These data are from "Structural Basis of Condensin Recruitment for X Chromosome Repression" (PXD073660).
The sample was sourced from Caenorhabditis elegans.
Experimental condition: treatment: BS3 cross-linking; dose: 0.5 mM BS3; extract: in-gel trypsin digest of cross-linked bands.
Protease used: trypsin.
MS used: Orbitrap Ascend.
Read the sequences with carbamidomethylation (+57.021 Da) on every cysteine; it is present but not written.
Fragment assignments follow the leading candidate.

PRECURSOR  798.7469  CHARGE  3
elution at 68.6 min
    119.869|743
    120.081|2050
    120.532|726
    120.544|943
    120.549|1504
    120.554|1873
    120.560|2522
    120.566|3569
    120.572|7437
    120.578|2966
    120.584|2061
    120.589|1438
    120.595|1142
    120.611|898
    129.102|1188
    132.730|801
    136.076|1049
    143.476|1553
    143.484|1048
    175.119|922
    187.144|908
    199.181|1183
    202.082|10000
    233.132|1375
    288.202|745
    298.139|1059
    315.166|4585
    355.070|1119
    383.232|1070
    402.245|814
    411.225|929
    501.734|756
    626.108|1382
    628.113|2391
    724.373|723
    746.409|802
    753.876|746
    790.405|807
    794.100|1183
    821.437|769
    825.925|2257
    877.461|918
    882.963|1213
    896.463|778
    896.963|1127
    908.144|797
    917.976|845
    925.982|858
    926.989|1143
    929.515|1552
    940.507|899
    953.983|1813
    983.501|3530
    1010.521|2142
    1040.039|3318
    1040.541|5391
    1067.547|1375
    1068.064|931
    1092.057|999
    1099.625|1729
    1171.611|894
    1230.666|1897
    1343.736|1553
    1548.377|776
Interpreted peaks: -
Likeliest peptide: no reliable match
Precursor neutral mass: 2393.219 Da